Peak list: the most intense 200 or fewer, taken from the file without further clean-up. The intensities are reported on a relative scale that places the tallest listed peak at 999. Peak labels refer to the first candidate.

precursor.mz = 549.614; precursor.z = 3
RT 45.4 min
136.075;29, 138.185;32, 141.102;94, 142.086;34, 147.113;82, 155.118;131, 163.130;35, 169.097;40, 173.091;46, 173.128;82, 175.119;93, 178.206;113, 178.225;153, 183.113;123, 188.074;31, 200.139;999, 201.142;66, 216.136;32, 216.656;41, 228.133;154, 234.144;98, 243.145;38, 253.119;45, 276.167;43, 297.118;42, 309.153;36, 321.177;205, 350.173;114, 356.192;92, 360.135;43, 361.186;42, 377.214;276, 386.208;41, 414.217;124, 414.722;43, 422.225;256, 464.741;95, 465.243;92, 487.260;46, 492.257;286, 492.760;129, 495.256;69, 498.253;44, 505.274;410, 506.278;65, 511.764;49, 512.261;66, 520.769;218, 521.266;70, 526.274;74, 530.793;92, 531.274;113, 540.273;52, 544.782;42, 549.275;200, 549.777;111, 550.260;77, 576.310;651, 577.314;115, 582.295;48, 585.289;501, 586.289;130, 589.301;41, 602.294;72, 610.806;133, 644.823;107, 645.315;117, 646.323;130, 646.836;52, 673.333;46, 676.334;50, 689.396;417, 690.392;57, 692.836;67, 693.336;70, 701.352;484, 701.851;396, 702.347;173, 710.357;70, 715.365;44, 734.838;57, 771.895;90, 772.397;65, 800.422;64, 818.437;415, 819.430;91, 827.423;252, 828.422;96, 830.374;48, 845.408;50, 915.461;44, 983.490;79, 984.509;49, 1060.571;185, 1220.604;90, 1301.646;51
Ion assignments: 175.12 [y1+], 276.17 [y2+], 377.21 [y3+], 505.27 [y4+], 576.31 [y5+], 689.40 [y6+], 818.44 [y7+], 1060.57 [y8+], 530.79 [y8++], 1220.60 [y9+], 610.81 [y9++], 646.32 [y10++], 710.36 [y11++], 228.13 [b2+], 356.19 [b3+], 487.26 [y4-H2O+], 800.42 [y7-H2O+], 602.29 [y9-NH3++], 701.35 [y11-H2O++], 200.14 [a2+], 360.14 [internal QAC(cam)], 201.14 [a2+ isotope], 506.28 [y4+ isotope], 577.31 [y5+ isotope], 701.85 [y11-H2O++ isotope], 702.35 [y11-H2O++ 2nd isotope]
Sequences that fit:
- NIQAC(cam)K(gg)ELAQTTR: 99%
Intensity explained: 48%
Backbone bonds with an ion: 11 of 12
Neutral mass: 1645.820 Da
Residues whose order the peaks leave open: N1-I2

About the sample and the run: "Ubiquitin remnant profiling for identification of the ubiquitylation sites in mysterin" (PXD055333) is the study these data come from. Sample origin: Homo sapiens. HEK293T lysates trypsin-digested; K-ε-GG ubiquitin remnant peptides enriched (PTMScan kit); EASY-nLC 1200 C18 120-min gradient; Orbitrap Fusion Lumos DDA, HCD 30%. Protease used: trypsin. The instrument in this experiment was Orbitrap Fusion Lumos; ions were fragmented by HCD.